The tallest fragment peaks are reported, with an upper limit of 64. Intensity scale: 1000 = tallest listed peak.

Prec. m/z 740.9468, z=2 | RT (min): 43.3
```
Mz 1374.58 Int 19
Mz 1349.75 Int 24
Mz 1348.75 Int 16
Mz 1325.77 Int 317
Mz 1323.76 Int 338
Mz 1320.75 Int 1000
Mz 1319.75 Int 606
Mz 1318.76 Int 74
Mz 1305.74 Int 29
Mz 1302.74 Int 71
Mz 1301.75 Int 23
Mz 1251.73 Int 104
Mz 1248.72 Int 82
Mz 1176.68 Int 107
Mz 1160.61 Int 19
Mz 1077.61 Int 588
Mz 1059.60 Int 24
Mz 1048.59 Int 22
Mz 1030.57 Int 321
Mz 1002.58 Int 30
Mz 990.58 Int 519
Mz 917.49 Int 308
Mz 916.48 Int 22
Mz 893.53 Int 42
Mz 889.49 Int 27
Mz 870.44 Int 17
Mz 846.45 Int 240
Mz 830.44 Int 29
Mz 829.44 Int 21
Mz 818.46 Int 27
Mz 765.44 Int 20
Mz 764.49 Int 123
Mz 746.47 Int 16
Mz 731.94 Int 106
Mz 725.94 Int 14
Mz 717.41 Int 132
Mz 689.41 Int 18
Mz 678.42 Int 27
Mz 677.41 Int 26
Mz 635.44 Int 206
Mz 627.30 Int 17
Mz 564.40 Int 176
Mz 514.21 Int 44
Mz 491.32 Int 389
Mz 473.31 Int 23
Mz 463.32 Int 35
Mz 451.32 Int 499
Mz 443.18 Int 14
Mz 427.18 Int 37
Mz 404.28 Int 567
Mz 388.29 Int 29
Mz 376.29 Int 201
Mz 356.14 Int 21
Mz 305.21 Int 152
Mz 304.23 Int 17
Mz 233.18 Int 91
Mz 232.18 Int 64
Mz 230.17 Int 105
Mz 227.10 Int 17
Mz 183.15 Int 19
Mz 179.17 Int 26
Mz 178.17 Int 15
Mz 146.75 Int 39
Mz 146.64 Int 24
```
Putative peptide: (+304.21)-VSPEEAIK(+304.21)
P(correct): 99%
Modifications: a TMTpro tag on the N-terminus and a TMTpro tag on K8; Molecular formula: C54[13C]14H115N11[15N]4O20; Explained intensity: 58%; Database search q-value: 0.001; Species: Mus musculus; Precursor neutral mass: 1479.879 Da
Assignments:
internal PE 227.10
tag ion 305.21
internal PEE 356.14
a1 376.29
b1 404.28
internal PEEA 427.18
internal SPEE 443.18
y1 451.32
a2 463.32
b2-18 473.31
b2 491.32
y2 564.40
y3 635.44
a4 689.41
b4 717.41
precursor-18^2 731.94
y4-18 746.47
y4 764.49
a5 818.46
b5 846.45
a6 889.49
y5 893.53
b6 917.49
y6 990.58
a7 1002.58
b7 1030.57
y7-18 1059.60
y7 1077.61

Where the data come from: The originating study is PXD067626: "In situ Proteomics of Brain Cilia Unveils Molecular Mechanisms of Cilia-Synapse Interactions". Organism of origin: Mus musculus. The digesting enzyme was trypsin. Fragmentation used: HCD.